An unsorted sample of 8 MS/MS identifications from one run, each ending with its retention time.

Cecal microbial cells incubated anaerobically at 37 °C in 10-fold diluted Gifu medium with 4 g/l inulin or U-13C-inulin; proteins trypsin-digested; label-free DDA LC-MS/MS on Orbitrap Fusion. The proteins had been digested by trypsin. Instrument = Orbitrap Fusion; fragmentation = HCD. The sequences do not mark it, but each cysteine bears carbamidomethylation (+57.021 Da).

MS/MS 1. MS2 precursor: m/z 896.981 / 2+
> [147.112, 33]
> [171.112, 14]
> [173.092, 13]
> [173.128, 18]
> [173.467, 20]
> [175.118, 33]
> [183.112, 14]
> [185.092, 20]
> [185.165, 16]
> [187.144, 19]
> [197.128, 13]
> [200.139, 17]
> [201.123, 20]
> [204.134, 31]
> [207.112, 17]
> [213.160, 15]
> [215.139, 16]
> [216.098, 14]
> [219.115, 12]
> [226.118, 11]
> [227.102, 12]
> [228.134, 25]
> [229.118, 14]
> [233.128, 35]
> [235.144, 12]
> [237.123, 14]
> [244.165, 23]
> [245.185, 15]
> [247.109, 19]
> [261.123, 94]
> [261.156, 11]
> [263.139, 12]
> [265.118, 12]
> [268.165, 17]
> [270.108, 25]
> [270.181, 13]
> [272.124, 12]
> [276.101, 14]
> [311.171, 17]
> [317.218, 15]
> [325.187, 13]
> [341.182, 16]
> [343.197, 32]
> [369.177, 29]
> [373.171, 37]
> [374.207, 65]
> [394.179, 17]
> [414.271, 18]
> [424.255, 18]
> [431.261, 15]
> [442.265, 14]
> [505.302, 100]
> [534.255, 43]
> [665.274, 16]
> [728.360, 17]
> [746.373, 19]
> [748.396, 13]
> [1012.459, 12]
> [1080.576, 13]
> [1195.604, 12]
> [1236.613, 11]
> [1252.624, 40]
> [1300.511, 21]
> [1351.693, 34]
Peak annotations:
  147.112 y1
  204.134 y2
  317.218 y3
  431.261 y4
  1080.576 y10
  1195.604 y11
  1252.624 y12
  1351.693 y13
  173.092 b2
  343.197 b4
  442.265 b5
  268.165 b3-H2O
  325.187 b4-H2O
  424.255 b5-H2O
  414.271 a5
  270.181 internal-IGV
  272.124 internal-VGN(deam)
Candidate: ATIGVVGN(deam)GDHNLINLGK
P(correct): 98%
Next best: none
Elution time: 48.0 minutes

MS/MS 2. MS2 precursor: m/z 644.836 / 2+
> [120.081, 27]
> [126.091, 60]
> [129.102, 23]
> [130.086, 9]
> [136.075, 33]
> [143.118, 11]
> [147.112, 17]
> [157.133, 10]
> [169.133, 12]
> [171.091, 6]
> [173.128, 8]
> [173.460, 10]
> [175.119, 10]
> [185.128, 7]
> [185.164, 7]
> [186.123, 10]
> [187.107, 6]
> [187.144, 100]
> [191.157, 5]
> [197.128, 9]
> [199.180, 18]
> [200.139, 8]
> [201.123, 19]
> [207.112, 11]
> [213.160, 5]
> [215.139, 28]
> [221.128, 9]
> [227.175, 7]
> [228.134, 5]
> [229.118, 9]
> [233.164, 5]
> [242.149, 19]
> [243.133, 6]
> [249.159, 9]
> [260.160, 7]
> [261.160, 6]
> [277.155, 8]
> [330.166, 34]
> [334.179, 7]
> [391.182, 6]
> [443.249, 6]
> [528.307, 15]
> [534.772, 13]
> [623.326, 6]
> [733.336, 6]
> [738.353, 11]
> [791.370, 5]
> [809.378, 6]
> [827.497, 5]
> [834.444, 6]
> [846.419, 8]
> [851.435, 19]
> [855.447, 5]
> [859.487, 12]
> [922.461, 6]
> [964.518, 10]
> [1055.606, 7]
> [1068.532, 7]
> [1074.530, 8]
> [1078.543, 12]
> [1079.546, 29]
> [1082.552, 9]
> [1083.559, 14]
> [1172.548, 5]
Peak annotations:
  147.112 y1
  391.182 y3
  733.336 y6
  846.419 y7
  1074.530 y9
  215.139 b2
  330.166 b3
  443.249 b4
  129.102 y1-H2O
  130.086 y1-NH3
  197.128 b2-H2O
  187.144 a2
Candidate: TLDILDQVDEK
P(correct): 99%
Next best: none
Elution time: 50.0 minutes

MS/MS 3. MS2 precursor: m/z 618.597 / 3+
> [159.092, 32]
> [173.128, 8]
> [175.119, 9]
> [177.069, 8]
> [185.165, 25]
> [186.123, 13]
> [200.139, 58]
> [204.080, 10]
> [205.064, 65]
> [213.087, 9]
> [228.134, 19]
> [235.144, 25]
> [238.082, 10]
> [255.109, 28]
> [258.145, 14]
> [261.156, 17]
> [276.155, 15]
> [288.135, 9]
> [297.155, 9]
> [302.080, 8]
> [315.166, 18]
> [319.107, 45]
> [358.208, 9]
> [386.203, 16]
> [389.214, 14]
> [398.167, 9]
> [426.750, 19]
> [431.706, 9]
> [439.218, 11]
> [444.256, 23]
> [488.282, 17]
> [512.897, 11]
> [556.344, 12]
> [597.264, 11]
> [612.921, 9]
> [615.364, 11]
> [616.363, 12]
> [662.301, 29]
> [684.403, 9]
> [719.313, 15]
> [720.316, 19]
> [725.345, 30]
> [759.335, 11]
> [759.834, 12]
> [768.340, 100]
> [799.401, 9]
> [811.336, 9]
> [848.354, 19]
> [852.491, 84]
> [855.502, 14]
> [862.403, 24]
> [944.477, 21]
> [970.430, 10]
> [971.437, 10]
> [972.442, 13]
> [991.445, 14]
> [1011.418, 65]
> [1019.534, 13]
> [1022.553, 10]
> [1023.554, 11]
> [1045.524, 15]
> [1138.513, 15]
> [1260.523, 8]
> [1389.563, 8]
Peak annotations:
  276.155 y2
  439.218 y3
  725.345 y7
  862.403 y8
  431.706 y8++
  991.445 y9
  1138.513 y10
  662.301 y12++
  768.340 y14++
  205.064 b2
  319.107 b3
  258.145 y2-H2O
  759.335 y14-H2O++
  759.834 y14-NH3++
  255.109 b3-CH4SO
  302.080 b3-NH3
  177.069 a2
  597.264 parent-CH4SO+++
  612.921 parent-NH3+++
  398.167 internal-PDGQ
Candidate: M(ox)GNPDGQFEHGASAYEK
P(correct): 99%
Next best: none
Elution time: 17.9 minutes

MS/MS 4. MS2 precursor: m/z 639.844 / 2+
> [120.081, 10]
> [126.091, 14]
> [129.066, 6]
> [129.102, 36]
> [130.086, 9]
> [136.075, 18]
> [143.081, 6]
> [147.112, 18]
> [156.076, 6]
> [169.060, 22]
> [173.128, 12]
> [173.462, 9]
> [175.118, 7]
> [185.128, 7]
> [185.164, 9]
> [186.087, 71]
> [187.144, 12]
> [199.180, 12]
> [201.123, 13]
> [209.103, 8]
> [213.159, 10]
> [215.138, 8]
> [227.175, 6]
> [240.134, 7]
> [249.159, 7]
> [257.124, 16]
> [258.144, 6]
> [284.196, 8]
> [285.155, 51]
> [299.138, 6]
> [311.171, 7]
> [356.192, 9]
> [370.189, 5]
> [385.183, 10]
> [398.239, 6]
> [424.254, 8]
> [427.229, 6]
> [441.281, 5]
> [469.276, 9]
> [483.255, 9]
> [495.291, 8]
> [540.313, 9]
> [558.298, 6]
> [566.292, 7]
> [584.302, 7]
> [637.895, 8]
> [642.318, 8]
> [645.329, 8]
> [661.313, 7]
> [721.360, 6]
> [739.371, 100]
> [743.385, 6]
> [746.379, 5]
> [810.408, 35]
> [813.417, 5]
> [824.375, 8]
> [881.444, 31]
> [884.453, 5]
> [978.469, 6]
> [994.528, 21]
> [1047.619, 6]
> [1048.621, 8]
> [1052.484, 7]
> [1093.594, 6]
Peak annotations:
  156.076 y1
  257.124 y2
  385.183 y3
  642.318 y6
  739.371 y7
  370.189 y7++
  810.408 y8
  881.444 y9
  994.528 y10
  1093.594 y11
  186.087 b2
  285.155 b3
  398.239 b4
  469.276 b5
  540.313 b6
  721.360 y7-H2O
  169.060 b2-NH3
  441.281 a5
  143.081 internal-AA
  173.128 internal-SI-CO
  185.128 internal-LA
  185.164 internal-VL-CO
  201.123 internal-SI
  213.159 internal-VL
  240.134 internal-AAP
  258.144 internal-GSI
  284.196 internal-VLA
  483.255 internal-PGSIQ
  584.302 internal-PGSIQT
Candidate: GQVLAAPGSIQTH
P(correct): 99%
Next best: none
Elution time: 26.1 minutes

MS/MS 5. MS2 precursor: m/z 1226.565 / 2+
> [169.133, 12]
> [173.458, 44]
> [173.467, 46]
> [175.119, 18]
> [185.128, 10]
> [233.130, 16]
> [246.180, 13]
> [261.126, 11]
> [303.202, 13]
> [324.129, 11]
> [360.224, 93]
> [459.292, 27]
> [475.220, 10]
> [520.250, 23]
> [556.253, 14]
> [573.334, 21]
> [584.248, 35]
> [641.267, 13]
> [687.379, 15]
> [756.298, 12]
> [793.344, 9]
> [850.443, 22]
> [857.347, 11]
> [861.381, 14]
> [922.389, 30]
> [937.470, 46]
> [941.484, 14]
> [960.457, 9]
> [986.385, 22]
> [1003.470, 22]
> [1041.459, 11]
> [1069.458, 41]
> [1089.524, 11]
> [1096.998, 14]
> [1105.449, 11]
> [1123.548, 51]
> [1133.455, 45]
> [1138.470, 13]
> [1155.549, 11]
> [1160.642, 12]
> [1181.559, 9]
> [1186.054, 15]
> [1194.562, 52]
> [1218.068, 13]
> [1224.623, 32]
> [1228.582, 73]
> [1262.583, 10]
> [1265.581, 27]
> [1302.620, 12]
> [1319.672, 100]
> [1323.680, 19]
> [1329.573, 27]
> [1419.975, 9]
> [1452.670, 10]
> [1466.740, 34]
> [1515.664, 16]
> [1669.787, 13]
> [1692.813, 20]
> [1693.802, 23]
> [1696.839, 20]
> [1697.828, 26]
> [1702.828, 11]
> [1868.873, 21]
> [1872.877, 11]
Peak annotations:
  246.180 y2
  303.202 y3
  360.224 y4
  459.292 y5
  573.334 y6
  687.379 y7
  850.443 y8
  937.470 y9
  1123.548 y10
  1319.672 y12
  1466.740 y13
  1696.839 y15
  1868.873 y17
  1003.470 y18++
  261.126 b2
  584.248 b5
  641.267 b6
  756.298 b7
  857.347 b8
  986.385 b9
  1133.455 b10
  1329.573 b12
  1515.664 b13
  520.250 b5-CH4SO
  793.344 b8-CH4SO
  922.389 b9-CH4SO
  1069.458 b10-CH4SO
  1265.581 b12-CH4SO
  233.130 a2
  556.253 a5
  1194.562 parent-CH4SO++
  324.129 internal-GEH
  475.220 internal-TEFP
Candidate: M(ox)LGEHGDTEFPVWSYNNVGGVK
P(correct): 99%
Next best: none
Elution time: 54.7 minutes

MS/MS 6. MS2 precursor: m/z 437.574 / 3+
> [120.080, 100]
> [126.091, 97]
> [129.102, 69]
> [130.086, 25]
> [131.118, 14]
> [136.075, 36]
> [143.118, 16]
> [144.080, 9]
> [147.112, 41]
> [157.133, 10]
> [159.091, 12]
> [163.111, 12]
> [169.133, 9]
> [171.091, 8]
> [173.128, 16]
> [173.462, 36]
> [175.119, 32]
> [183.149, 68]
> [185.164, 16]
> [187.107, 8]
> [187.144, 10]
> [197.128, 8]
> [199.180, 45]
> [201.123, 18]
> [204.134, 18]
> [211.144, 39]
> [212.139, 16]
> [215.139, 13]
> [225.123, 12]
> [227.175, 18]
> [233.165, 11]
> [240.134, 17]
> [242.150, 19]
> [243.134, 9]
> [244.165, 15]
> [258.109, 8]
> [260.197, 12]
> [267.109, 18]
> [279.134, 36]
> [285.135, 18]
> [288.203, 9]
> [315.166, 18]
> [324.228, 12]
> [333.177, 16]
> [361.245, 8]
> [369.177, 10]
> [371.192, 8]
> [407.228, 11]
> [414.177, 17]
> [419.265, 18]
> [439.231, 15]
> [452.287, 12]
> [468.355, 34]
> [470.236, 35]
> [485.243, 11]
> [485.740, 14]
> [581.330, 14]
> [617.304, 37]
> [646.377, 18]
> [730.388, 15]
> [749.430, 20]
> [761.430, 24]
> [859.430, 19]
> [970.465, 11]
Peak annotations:
  147.112 y1
  204.134 y2
  333.177 y3
  470.236 y4
  617.304 y5
  730.388 y6
  859.430 y7
  211.144 b2
  324.228 b3
  452.287 b4
  581.330 b5
  129.102 y1-H2O
  130.086 y1-NH3
  187.107 y2-NH3
  315.166 y3-H2O
  970.465 y8-NH3
  485.243 y8-H2O++
  485.740 y8-NH3++
  183.149 a2
  371.192 internal-LQE
  414.177 internal-FHE
  120.080 imm F
Candidate: PLLQEIFHEGK
P(correct): 99%
Next best: none
Elution time: 50.9 minutes

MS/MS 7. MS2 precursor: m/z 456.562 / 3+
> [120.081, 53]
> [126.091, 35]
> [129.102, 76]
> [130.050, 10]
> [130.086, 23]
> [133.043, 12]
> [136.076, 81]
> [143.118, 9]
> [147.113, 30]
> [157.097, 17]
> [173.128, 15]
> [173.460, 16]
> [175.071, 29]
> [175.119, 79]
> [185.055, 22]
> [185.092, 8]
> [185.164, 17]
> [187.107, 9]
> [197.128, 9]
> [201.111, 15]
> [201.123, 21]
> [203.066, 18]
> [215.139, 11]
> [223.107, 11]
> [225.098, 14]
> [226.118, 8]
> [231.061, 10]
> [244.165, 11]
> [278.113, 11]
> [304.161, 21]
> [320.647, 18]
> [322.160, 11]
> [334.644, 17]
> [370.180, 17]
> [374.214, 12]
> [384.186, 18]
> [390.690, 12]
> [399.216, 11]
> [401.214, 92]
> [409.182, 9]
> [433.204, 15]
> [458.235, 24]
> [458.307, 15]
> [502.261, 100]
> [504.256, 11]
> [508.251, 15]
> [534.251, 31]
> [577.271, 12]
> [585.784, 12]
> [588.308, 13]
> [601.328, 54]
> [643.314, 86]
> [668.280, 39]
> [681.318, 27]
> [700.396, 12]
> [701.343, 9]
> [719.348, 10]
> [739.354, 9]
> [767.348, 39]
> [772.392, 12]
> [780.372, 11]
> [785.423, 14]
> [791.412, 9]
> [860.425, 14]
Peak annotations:
  175.119 y1
  304.161 y2
  401.214 y3
  201.111 y3++
  502.261 y4
  601.328 y5
  700.396 y6
  860.425 y7
  185.092 b2
  409.182 b4
  508.251 b5
  668.280 b6
  334.644 b6++
  767.348 b7
  157.097 a2
  739.354 a7
  133.043 imm C(cam)
Candidate: SPSHVCVVTPER
P(correct): 99%
Next best: none
Elution time: 13.0 minutes

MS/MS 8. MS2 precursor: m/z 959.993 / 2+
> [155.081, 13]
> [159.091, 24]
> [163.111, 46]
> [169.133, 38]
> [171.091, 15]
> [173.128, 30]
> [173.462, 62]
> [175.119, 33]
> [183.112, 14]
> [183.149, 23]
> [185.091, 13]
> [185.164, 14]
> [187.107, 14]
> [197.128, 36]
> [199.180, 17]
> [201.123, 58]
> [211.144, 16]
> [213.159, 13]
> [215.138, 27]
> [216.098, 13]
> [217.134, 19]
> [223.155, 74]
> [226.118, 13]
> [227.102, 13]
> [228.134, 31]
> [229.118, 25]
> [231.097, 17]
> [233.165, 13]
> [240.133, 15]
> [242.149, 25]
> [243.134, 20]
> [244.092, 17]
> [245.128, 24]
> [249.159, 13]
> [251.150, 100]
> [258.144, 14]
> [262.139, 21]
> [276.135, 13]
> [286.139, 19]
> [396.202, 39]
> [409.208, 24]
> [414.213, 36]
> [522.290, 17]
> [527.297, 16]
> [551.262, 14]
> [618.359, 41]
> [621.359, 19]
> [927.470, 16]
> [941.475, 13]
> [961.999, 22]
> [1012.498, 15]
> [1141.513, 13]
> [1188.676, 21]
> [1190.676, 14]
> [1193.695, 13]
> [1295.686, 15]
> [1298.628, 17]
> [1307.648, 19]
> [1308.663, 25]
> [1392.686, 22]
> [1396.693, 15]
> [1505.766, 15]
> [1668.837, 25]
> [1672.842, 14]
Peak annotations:
  262.139 y2
  409.208 y3
  522.290 y4
  621.359 y5
  1392.686 y12
  1505.766 y13
  1668.837 y14
  251.150 b2
  414.213 b3
  527.297 b4
  941.475 b8
  1298.628 b11
  396.202 b3-H2O
  223.155 a2
  286.139 internal-LN(deam)G
Candidate: HLYLN(deam)GEILEDVLFDK
P(correct): 85%
Next best: none
Elution time: 77.6 minutes